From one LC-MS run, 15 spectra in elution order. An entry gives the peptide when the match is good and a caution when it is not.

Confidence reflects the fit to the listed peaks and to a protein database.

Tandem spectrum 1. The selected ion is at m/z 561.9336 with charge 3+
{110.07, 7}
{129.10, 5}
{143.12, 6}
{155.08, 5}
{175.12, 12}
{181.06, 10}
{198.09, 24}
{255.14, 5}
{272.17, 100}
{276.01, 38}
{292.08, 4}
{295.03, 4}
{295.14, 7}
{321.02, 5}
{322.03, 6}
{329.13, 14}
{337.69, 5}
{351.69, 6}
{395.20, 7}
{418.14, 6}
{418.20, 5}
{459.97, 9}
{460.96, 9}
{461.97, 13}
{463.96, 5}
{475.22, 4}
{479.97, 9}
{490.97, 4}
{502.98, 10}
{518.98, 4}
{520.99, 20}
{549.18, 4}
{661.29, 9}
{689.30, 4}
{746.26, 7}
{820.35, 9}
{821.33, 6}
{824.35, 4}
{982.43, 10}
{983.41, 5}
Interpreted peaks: y1 +R = 175.12; y3 +NE = 418.20; y4 +G = 475.22; y6 +GE = 661.29; y7 +Y = 824.35; y9 +SA = 982.43; b4^2+ = 295.14; b5^2+ +I = 351.69; b6^2+ +S = 395.20; imm(H) = 110.07
Peptide matches:
- [+57.0215]-HKEHISAYGEGNER 25%
- HKEH[+57.0215]ISAYGEGNER 25%
- H[+57.0215]KEHISAYGEGNER 20%
The site of the modification is ambiguous.

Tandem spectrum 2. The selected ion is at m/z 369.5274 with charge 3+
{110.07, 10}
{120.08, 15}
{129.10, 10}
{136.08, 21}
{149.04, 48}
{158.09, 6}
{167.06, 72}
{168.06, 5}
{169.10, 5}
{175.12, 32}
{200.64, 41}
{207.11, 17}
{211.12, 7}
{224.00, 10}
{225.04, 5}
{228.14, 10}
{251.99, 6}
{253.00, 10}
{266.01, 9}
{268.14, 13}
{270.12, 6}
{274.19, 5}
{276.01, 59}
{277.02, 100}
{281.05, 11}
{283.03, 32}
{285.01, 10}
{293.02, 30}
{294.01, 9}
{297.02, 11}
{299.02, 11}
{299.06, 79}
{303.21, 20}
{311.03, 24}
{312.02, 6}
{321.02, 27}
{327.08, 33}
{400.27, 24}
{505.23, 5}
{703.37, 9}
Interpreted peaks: y1 +R = 175.12; y2 +K = 303.21; y3 +P = 400.27; y3^2+ = 200.64; y6 +TSD = 703.37; b2 +AP = 169.10; y1-NH3 = 158.09; imm(F) = 120.08
Peptide matches:
- APSFTSDPKR at M+1 98%
Explained intensity: 18%
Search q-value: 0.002

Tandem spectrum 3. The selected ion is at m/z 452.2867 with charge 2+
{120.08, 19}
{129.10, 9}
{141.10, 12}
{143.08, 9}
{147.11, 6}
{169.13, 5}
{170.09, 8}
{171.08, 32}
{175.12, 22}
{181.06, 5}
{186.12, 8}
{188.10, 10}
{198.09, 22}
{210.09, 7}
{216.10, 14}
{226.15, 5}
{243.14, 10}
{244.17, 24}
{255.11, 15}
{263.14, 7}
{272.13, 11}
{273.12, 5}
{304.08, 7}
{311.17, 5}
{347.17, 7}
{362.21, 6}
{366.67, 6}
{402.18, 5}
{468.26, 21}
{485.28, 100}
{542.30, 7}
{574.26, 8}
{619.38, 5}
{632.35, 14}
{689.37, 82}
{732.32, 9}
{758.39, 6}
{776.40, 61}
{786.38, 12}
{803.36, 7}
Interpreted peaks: y1 +K = 147.11; y2 +P = 244.17; y5 +YVL = 619.38; b1 +[+57.0215]-K = 186.12; y1-H2O = 129.10; y2-H2O = 226.15
Peptide matches:
- [+57.0215]-KVYVLPK 40%

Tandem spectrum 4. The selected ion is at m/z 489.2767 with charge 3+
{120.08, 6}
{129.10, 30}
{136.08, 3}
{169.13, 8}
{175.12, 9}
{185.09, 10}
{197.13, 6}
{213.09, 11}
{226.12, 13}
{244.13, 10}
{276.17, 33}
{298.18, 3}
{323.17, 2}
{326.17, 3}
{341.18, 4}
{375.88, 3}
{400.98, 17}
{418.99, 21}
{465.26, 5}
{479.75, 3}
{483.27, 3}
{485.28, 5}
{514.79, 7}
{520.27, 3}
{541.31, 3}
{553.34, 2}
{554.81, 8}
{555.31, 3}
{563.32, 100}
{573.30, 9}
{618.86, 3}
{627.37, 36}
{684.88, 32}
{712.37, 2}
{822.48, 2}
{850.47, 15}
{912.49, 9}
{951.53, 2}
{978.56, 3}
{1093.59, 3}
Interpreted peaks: y1 +R = 175.12; y2 +T = 276.17; y5 +PAE = 573.30; y8^2+ +TVR = 465.26; y9^2+ +V = 514.79; y10^2+ +P = 563.32; y10^3+ = 375.88; y11^2+ +K = 627.37; y12^2+ +D = 684.88; b2 +PD = 213.09; b3 +K = 341.18; y6-NH3 = 712.37; y8-NH3 = 912.49; y10-NH3^2+ = 554.81; y11-NH3^2+ = 618.86; b3-H2O = 323.17; b5-NH3 = 520.27; a2 = 185.09; prec-H2O^3+ = 483.27; int(PV-CO) = 169.13; int(PV) = 197.13; int(DK) = 244.13; int(PVT) = 298.18; int(PVTVR) = 553.34
Peptide matches:
- PDKPVTVRPAETR 99%
Explained intensity: 70%
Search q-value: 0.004
Organism: Arabidopsis thaliana

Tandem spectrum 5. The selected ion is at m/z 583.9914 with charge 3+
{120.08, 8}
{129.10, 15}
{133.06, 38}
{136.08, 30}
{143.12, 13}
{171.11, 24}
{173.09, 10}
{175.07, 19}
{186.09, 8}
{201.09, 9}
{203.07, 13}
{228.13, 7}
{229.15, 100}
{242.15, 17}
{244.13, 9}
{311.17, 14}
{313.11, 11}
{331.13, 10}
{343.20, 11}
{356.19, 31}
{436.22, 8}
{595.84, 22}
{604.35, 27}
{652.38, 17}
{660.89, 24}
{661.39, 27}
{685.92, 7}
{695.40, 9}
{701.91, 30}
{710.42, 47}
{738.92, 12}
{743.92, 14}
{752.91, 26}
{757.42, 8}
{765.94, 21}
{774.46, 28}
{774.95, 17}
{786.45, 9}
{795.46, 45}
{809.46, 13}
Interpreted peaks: y1 +N = 133.06; y11^2+ = 604.35; y12^2+ +I = 660.89; y13^2+ +V = 710.42; y14^2+ +Q = 774.46; b2 +DS = 203.07; b3 +Q = 331.13; b14^2+ = 752.91; b15^2+ +L = 809.46; y2-H2O = 228.13; y11-NH3^2+ = 595.84; y12-NH3^2+ = 652.38; y13-NH3^2+ = 701.91; y14-NH3^2+ = 765.94; b3-H2O = 313.11; b14-H2O^2+ = 743.92; a2 = 175.07; y12^2+ isotope = 661.39
Peptide matches:
- DSQVIPIRRPGTPSLN 90%
Explained intensity: 49%
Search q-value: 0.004

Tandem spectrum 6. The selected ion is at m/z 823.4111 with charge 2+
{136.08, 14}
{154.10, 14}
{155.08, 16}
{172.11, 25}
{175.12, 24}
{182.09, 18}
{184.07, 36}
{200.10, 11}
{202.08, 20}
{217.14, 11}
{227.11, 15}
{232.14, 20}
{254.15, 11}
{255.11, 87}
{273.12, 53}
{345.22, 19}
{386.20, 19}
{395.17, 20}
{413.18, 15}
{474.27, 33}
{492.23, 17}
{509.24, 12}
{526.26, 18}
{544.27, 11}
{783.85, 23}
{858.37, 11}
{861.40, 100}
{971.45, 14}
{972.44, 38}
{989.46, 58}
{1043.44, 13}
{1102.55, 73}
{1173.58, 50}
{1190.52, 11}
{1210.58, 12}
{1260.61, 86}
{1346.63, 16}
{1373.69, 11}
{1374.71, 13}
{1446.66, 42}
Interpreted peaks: y1 +R = 175.12; y2 +G = 232.14; y3 +I = 345.22; y4 +E = 474.27; y8 = 861.40; y9 +Q = 989.46; y10 +L = 1102.55; y11 +A = 1173.58; y12 +S = 1260.61; y13 +L = 1373.69; b2 +[+57.0215]-GS = 202.08; b3 +A = 273.12; b4 +L = 386.20; b6 +SA = 544.27; y9-H2O = 971.45; y9-NH3 = 972.44; b2-H2O = 184.07; b3-H2O = 255.11; b6-H2O = 526.26
Peptide matches:
- [+57.0215]-GSALSALQGTNDEIGR 70%

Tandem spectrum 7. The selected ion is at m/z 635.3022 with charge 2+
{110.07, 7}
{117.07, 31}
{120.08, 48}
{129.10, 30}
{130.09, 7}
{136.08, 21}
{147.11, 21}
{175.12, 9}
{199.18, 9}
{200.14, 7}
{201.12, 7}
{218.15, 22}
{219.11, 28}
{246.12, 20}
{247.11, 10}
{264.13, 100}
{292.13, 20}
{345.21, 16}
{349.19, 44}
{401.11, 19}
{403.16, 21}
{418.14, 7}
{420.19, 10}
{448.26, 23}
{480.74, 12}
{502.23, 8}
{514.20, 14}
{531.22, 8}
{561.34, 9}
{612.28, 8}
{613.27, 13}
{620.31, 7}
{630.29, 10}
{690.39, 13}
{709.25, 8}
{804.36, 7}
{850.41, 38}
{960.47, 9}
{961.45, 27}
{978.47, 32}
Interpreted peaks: y1 +K = 147.11; y2 +A = 218.15; y3 +M = 349.19; y4 +V = 448.26; y5 +L = 561.34; y6 +E = 690.39; y7 +C[+57.0215] = 850.41; y8 +Q = 978.47; b2 +[+57.0215]-SF = 292.13; b3 +Q = 420.19; b5 +C[+57.0215]E = 709.25; y1-H2O = 129.10; y1-NH3 = 130.09; y2-H2O = 200.14; y2-NH3 = 201.12; y8-H2O = 960.47; y8-NH3 = 961.45; y8-H2O^2+ = 480.74; b3-NH3 = 403.16; a1 = 117.07; a2 = 264.13; int(QC[+57.0215]E) = 418.14; int(C[+57.0215]ELV) = 502.23; int(QC[+57.0215]EL) = 531.22; imm(F) = 120.08
Peptide matches:
- [+57.0215]-SFQC[+57.0215]ELVMAK 65%

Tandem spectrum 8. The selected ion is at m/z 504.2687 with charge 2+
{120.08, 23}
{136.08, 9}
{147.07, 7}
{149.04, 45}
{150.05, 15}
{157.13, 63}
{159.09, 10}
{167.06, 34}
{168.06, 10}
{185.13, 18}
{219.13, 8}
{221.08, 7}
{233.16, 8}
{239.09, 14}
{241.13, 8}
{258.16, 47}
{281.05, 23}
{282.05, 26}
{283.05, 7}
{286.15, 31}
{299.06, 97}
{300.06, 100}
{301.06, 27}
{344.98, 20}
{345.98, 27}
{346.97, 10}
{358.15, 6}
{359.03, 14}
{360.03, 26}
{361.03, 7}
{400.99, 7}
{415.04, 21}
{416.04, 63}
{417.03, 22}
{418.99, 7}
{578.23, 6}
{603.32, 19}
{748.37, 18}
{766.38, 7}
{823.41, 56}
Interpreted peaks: y5 = 603.32; y6 +Y = 766.38; y7 +G = 823.41; b2 +AL = 185.13; a2 = 157.13; imm(Y) = 136.08; imm(W) = 159.09
Peptide matches:
- ALGYGNWVK 60%

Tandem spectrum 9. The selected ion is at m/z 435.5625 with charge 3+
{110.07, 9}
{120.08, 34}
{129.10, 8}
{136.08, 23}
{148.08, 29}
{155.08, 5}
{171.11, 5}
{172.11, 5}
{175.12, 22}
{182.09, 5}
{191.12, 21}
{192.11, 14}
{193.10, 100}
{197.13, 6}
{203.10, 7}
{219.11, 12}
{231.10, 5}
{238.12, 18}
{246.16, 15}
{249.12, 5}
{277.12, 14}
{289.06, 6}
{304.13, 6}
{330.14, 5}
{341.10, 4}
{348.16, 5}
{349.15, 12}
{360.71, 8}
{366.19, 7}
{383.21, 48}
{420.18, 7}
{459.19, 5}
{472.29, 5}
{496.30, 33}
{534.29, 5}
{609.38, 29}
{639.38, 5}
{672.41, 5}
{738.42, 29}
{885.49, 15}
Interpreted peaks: y1 +R = 175.12; y2 +A = 246.16; y3 +H = 383.21; y3^2+ = 192.11; y4 +I = 496.30; y5 +L = 609.38; y6 +E = 738.42; y7 +F = 885.49; b2 +[+57.0215]-YQ = 349.15; b3 +A = 420.18; y3-NH3 = 366.19; y6-H2O^2+ = 360.71; y9-NH3^2+ = 534.29; a1 = 193.10; int(AF-CO) = 191.12; int(AF) = 219.11; int(FE-CO) = 249.12; int(FE) = 277.12; int(AFE-H2O) = 330.14; int(AFE) = 348.16; imm(H) = 110.07; imm(F) = 120.08; imm(Y) = 136.08
Peptide matches:
- [+57.0215]-YQAFELIHAR 75%

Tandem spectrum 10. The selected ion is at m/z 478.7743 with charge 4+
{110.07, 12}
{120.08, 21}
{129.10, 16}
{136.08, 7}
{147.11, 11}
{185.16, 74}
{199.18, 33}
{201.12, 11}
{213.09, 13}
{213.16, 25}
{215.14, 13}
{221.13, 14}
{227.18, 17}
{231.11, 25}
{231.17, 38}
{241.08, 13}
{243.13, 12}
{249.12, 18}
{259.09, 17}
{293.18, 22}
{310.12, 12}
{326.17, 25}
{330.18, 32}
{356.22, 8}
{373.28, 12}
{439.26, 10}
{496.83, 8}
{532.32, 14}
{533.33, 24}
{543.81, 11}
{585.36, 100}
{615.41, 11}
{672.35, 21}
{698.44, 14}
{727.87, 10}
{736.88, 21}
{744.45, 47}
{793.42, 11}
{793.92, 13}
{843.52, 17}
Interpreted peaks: y1 +K = 147.11; y9^2+ = 543.81; y12^2+ +AAD = 672.35; y13^2+ +E = 736.88; y14^2+ +L = 793.42; b2 +LL = 227.18; y1-H2O = 129.10; y13-H2O^2+ = 727.87; a2 = 199.18; imm(H) = 110.07; imm(F) = 120.08; y14^2+ isotope = 793.92
Peptide matches:
- LLVLEAADHLDKFGNKK at M+1 90%
Explained intensity: 24%
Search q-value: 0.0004

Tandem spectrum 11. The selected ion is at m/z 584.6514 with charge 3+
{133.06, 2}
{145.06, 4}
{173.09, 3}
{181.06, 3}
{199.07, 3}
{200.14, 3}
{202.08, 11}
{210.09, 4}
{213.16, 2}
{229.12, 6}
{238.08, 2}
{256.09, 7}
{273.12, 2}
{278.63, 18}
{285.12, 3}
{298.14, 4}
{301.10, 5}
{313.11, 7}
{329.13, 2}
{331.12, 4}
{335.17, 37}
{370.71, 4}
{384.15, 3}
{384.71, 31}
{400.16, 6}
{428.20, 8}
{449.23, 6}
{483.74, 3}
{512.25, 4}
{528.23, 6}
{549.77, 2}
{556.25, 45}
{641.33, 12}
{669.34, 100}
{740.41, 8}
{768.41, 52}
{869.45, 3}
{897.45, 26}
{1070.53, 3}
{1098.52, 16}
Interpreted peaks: none
Peptide matches: no peptide assigned

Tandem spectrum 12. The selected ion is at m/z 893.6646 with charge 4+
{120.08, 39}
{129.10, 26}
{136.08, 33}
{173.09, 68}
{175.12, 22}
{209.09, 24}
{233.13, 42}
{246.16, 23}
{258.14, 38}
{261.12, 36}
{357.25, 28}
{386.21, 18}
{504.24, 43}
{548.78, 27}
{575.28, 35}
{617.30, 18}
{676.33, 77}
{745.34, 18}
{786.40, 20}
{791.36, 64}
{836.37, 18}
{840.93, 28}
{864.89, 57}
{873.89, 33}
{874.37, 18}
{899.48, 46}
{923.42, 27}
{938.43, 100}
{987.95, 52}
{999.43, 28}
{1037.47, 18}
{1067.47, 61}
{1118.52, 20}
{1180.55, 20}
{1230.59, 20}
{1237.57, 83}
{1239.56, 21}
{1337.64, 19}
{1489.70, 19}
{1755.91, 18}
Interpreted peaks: y1 +R = 175.12; y2 +A = 246.16; y4 +EE = 504.24; y5 +A = 575.28; y6 +T = 676.33; y7 +D = 791.36; y8 +F = 938.43; y9 +E = 1067.47; y10 +L = 1180.55; y11 +G = 1237.57; b7 = 786.40; b8 +I = 899.48; b11 +SED = 1230.59; b17^2+ = 873.89; b18^2+ +V = 923.42; b19^2+ +E = 987.95; b16-H2O^2+ = 836.37; b17-H2O^2+ = 864.89; b28-H2O^2+ = 1489.70; int(TA) = 173.09; int(PY-CO) = 233.13; int(GIS) = 258.14; int(PY) = 261.12; imm(F) = 120.08; imm(Y) = 136.08
Peptide matches:
- ILHHNNGISEDEEGGSGVEPYVGLEFDTAEEAR at M+1 99%
Explained intensity: 77%
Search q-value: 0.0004

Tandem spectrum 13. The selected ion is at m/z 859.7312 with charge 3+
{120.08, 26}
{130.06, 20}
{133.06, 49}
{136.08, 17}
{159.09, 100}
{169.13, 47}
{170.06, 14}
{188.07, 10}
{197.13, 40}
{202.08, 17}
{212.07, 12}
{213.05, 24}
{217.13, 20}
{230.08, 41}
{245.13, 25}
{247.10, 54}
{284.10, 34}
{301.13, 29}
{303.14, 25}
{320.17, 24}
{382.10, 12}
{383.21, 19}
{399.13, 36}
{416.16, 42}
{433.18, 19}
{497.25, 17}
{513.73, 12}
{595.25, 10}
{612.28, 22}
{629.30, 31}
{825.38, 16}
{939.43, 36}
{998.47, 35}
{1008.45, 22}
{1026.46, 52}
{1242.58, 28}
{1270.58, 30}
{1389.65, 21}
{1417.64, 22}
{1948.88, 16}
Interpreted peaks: y1 +N = 133.06; y2 +N = 247.10; y3 +W = 433.18; y5 +PV = 629.30; b2 +YR = 320.17; b7 = 825.38; b8 +N = 939.43; b9 +S = 1026.46; b9^2+ = 513.73; b11 +PF = 1270.58; b18 = 1948.88; y2-NH3 = 230.08; y3-NH3 = 416.16; y5-NH3 = 612.28; b2-NH3 = 303.14; b9-H2O = 1008.45; a9 = 998.47; a11 = 1242.58; int(PV-CO) = 169.13; int(PV) = 197.13; int(NS) = 202.08; int(PF-CO) = 217.13; int(PF) = 245.13; int(WN) = 301.13; int(PVW) = 383.21; int(PVWN) = 497.25; imm(F) = 120.08; imm(Y) = 136.08; imm(W) = 159.09
Peptide matches:
- YRPASSYNSPFFTTNSGAPVWNN 90%
Explained intensity: 81%
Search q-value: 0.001

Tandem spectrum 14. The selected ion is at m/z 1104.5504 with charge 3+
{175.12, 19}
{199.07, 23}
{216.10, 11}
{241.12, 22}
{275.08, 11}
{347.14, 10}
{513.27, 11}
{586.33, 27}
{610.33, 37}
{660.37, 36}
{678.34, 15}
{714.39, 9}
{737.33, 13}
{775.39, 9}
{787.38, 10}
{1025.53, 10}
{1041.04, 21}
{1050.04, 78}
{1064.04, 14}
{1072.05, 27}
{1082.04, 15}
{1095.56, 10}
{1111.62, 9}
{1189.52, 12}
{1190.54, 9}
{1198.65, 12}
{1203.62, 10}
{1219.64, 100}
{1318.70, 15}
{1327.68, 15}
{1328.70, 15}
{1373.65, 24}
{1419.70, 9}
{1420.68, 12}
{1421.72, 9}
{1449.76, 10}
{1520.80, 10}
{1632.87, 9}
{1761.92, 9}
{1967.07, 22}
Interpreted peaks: y1 +R = 175.12; y6 = 660.37; y7 +D = 775.39; y9 +HI = 1025.53; y9^2+ = 513.27; y11 +PP = 1219.64; y11^2+ = 610.33; y12 +V = 1318.70; y13 +M = 1449.76; b2 +NC[+57.0215] = 275.08; b9 = 1189.52; b12-H2O^2+ = 737.33; int(NT) = 216.10
Peptide matches:
- NC[+57.0215]TQKEEWISNTVTAVMVPPHIDGSEIVR at M+1 85%
Explained intensity: 39%
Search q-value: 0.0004

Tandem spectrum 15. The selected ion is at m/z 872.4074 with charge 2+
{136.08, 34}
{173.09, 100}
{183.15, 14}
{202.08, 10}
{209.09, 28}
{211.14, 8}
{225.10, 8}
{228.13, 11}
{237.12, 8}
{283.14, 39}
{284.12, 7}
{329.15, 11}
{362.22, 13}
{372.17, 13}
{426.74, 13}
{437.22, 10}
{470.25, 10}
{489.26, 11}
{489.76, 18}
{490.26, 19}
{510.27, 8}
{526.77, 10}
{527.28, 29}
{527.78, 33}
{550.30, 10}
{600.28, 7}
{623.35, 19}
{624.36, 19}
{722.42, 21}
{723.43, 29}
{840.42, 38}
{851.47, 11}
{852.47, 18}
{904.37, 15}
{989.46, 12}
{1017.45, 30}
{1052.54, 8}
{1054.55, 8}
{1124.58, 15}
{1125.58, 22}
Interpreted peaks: y2 +YF = 329.15; b2 +SH = 225.10; b3 +F = 372.17; b5 +VE = 600.28; b8 +SC[+57.0215]G = 904.37; b9 +L = 1017.45; a9 = 989.46; imm(Y) = 136.08
Peptide matches:
- SHFVESC[+57.0215]GLPISTYF 90%
Explained intensity: 17%
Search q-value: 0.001

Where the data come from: Organism of origin: Arabidopsis thaliana. Sample details: genotype: PRR9:PRR9-GFP transgenic; material: seedlings; treatment: blue light 40 µmol m-2 s-1; time: 5 h blue light from ZT0 (ZT5); medium: MS medium with 3% sucrose; extract: GFP-Trap immunoprecipitation of PRR9-GFP, on-bead trypsin digest. For digestion, trypsin was used. Data were collected with HCD fragmentation on Orbitrap Fusion Lumos.